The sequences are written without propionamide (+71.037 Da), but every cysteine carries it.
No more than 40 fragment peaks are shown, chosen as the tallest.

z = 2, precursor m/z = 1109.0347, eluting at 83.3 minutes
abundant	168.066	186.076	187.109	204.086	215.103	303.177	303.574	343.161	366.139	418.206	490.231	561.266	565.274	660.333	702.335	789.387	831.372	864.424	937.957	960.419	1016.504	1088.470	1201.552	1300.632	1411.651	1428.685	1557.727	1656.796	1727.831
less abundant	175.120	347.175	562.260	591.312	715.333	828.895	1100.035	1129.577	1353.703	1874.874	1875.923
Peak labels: 175.120 -> y1, 303.177 -> y3, 418.206 -> y4, 565.274 -> y5, 702.335 -> y6, 831.372 -> y7, 960.419 -> y8, 1088.470 -> y9, 1201.552 -> y10, 1300.632 -> y11, 1428.685 -> y12, 1557.727 -> y13, 1656.796 -> y14, 828.895 -> y14++, 1727.831 -> y15, 864.424 -> y15++, 1874.874 -> y16, 937.957 -> y16++, 215.103 -> b2, 343.161 -> b3, 490.231 -> b4, 561.266 -> b5, 660.333 -> b6, 789.387 -> b7, 1016.504 -> b9, 1129.577 -> b10, 1411.651 -> y12-NH3, 187.109 -> a2, 1100.035 -> precursor-H2O++
Call: DVQFAVEQVLQEEHFDAGR (confidence 0.99)
PTMs: none
Molecular formula: C97H145N27O33
Bonds covered: 16 of 18
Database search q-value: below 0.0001
Protein match: Acylamino-acid-releasing enzyme (APEH, P80227)
Position in protein: 560-578
Precursor neutral mass: 2216.055 Da
Order not fixed by the main ion series: D1-V2, A17-G18

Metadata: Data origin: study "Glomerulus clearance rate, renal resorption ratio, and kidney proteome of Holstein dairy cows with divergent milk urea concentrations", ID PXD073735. Organism: Bos taurus. Proteins were subjected to digestion with trypsin. MS/MS acquired on Q Exactive HF.